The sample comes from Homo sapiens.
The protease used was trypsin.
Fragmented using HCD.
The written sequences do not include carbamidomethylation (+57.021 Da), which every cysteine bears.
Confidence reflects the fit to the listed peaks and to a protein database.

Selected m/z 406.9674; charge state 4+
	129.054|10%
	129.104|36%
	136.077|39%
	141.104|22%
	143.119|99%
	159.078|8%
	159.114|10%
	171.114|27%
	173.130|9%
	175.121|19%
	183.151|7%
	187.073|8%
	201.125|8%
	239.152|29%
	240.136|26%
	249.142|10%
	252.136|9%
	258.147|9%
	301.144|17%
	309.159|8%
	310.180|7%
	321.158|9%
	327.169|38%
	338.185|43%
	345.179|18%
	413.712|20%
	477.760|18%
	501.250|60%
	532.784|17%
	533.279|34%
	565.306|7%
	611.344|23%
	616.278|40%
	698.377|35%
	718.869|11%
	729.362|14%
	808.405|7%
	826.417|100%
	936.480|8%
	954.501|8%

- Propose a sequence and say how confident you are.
  * AVGESVQKPLDYYR (confidence 99%)

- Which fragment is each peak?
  {"Imm-Y": 136.077, "a2": 143.119, "internal-GE-CO": 159.078, "b2": 171.114, "y1": 175.121, "internal-GE": 187.073, "y2-NH3": 321.158, "y2": 338.185, "y6++": 413.712, "y7++": 477.760, "y3": 501.250, "y8-H2O++": 532.784, "y8-NH3++": 533.279, "y4": 616.278, "y12-H2O++": 718.869, "y5": 729.362, "y6-H2O": 808.405, "y6": 826.417}

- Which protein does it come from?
  UDP-glucose 4-epimerase (GALE, Q14376), residues 93 to 106.

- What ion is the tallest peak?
  That's y6 at m/z 826.417, in other words the last 6 residues (PLDYYR), charge 1+.

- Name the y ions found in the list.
  y1, y2, y3, y4, y5, y6 and y7.

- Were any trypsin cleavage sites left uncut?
  No, none.